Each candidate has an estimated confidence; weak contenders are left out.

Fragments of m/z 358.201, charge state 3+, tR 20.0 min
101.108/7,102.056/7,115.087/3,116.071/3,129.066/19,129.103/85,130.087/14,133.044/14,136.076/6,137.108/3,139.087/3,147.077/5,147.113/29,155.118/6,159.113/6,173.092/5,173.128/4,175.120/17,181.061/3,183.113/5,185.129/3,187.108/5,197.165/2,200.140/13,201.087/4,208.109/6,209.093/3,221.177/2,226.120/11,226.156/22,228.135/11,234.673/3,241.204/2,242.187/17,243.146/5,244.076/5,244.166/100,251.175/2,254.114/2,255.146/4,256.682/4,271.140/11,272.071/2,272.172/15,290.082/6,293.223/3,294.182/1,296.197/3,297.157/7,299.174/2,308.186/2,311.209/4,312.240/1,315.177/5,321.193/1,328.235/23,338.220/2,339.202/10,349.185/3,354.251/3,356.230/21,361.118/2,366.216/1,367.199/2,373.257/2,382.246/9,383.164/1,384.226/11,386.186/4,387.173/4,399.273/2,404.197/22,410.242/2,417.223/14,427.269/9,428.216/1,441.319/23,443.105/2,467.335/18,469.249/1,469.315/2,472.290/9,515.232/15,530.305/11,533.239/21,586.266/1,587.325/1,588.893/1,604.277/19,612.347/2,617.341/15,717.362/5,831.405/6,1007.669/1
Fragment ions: 147.11 y1, 244.17 y2, 404.20 y3, 533.24 y4, 604.28 y5, 717.36 y6, 831.41 y7, 242.19 b2, 356.23 b3, 469.32 b4, 129.10 y1-H2O, 130.09 y1-NH3, 386.19 y3-H2O, 387.17 y3-NH3, 515.23 y4-H2O, 586.27 y5-H2O, 338.22 b3-H2O, 339.20 b3-NH3, 226.16 b4-H2O++, 328.24 a3, 441.32 a4, 299.17 int. NIA, 361.12 int. AEC(+57.02), 427.27 int. KNIA, 428.22 int. NIAE, 101.11 immonium K, 102.06 immonium E, 133.04 immonium C(cam)
Candidate peptides:
1. IKNIAEC(+57.02)PK - 0.99
Mods: carbamidomethylation on C7 | Formula: C46H81N13O14S | Theoretical neutral mass: 1071.5747 Da | Cleavages seen: 7 of 8 | Source protein: Uncharacterized protein (FUT82_06705, A0A0B7GTJ3)

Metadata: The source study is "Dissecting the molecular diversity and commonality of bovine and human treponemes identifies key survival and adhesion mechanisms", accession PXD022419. Sample details: material: cell pellet. Peptides were generated by digestion with trypsin. Instrument for these spectra: Q Exactive.